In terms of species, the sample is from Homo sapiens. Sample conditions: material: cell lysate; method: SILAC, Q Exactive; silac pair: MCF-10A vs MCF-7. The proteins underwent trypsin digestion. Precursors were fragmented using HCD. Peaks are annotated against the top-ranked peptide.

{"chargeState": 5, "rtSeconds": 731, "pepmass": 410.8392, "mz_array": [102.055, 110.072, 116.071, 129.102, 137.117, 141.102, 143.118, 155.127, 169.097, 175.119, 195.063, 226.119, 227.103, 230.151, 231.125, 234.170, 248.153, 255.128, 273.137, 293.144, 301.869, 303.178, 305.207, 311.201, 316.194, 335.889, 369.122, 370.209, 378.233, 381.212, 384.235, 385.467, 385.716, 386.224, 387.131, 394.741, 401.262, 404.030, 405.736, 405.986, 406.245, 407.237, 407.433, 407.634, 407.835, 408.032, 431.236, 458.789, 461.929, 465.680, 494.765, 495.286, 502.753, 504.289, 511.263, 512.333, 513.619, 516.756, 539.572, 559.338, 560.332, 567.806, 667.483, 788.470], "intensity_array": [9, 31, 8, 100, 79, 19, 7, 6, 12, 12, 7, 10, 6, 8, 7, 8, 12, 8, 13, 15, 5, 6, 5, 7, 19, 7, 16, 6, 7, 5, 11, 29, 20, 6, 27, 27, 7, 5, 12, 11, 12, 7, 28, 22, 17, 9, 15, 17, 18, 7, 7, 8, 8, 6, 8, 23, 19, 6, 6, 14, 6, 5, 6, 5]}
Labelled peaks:
| m/z | ion |
|---|---|
| 175.119 | y1 |
| 303.178 | y2 |
| 431.236 | y3 |
| 788.470 | y6 |
| 394.741 | y6^2+ |
| 458.789 | y7^2+ |
| 513.619 | y12^3+ |
| 384.235 | b3 |
| 512.333 | b4 |
| 511.263 | b8^2+ |
| 567.806 | b9^2+ |
| 386.224 | y6-17^2+ |
| 248.153 | b4-17^2+ |
| 316.194 | b5-18^2+ |
| 502.753 | b8-17^2+ |
| 407.237 | p-18^5+ |
| 407.433 | p-17^5+ |
| 102.055 | immonium E |
| 110.072 | immonium H |
| 407.634 | p-17^5+ isotope |
| 407.835 | p-17^5+ 2nd isotope |
| 408.032 | p-17^5+ 3rd isotope |
Possible peptides:
  RLNKHEENLKTKKQQR (prob. 99%)
Elemental formula: C86H152N32O26
Share of listed intensity explained: 35%
Protein: Large ribosomal subunit protein uL29 (RPL35, P42766)
Protein's organism: Homo sapiens
Measured neutral mass: 2049.160 Da
Order not fixed by the main ion series: R1-N3, H5-N8, T11-K13